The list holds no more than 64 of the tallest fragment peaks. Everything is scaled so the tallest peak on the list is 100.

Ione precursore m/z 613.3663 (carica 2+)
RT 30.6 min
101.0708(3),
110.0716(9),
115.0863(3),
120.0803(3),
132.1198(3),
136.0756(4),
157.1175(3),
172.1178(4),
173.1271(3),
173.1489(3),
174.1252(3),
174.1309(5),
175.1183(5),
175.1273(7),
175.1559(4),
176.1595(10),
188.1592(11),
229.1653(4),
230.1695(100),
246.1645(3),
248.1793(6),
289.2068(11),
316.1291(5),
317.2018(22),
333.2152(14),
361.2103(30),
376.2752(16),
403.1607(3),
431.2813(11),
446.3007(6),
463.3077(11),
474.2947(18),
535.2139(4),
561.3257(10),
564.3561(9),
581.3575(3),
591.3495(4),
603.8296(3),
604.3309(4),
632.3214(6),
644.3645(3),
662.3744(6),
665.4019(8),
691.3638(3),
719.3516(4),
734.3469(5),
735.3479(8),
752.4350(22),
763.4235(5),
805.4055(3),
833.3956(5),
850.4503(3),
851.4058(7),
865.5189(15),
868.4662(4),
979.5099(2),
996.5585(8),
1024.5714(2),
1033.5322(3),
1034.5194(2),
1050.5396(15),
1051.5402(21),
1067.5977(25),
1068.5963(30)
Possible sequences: {"[TMT6plex]-MISTTSK[TMT6plex]": "confident"}
Monoisotopic mass: 1224.7154 Da
Backbone bonds with an ion: 6 of 6
Protein: Nucleosome-remodeling factor subunit BPTF (BPTF, Q12830)
Location: 2854-2860
Organism: Homo sapiens
Neutral mass: 1224.718 Da
Order not shown by the fragments: none
Annotation:
230.1695 → cleaved tag
361.2103 → b1
752.4350 → y5
474.2947 → b2
376.2752 → y1
865.5189 → y6
333.2152 → a1
463.3077 → y2
561.3257 → b3
564.3561 → y3
665.4019 → y4
446.3007 → a2
662.3744 → b4
763.4235 → b5
850.4503 → b6
644.3645 → b4-H2O

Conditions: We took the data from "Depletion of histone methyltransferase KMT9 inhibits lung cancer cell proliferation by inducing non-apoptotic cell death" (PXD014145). The origin of the sample is Homo sapiens. The study asks what the histone methyltransferase KMT9 does in lung cancer cells. A549 lung adenocarcinoma cells were transfected with control siRNA or siRNA against KMT9alpha (4 replicates each), and proteomes were compared by TMT multiplexing alongside RNA-Seq and functional assays. Conditions of this sample: strain: A549; material: cells; time: 3 days after transfection; medium: DMEM with 10% fetal calf serum; mixed conditions: siControl and siKMT9alpha knock-down, 4 replicates each. Protein cleavage by trypsin. Measured on Q Exactive (HCD).